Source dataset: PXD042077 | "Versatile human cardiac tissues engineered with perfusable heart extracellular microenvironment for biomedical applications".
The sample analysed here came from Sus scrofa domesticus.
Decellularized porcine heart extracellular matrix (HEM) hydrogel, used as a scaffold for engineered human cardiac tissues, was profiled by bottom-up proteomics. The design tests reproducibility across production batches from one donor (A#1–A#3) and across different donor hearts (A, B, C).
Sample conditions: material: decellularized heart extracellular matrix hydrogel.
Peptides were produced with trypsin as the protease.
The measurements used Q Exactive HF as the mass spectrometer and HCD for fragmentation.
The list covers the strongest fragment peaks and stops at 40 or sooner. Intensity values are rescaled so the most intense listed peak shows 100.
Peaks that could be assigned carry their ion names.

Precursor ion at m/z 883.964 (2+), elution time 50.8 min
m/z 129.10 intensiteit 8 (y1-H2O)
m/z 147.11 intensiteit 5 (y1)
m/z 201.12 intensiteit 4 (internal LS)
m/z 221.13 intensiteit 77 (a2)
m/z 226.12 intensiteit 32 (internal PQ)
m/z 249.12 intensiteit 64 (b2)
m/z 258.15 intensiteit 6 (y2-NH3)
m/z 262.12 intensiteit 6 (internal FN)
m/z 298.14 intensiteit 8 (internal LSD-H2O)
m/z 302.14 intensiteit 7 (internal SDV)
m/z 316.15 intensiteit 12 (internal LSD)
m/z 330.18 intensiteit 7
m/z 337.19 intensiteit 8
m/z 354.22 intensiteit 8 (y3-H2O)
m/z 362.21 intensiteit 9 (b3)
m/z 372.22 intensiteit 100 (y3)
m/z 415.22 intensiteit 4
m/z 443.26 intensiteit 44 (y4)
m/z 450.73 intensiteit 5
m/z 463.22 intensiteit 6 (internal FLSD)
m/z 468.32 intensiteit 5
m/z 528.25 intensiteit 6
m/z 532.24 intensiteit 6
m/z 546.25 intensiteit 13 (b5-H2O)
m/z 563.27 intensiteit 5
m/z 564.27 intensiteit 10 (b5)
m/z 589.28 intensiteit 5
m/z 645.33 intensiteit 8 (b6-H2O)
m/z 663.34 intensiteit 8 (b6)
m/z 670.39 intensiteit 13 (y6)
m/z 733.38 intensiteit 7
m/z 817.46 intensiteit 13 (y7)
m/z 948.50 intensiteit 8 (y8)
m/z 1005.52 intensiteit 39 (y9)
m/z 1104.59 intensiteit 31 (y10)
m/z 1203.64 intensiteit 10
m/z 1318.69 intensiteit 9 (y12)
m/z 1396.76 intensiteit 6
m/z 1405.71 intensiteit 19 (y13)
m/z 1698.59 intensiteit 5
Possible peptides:
1) TFLSDVVGMFNIAPQK, 0.99
Modifications: none
Elemental formula: C81H127N19O23S
Calculated mass: 1765.9073 Da
Intensity explained: 88%
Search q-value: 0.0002
Neutral mass: 1765.913 Da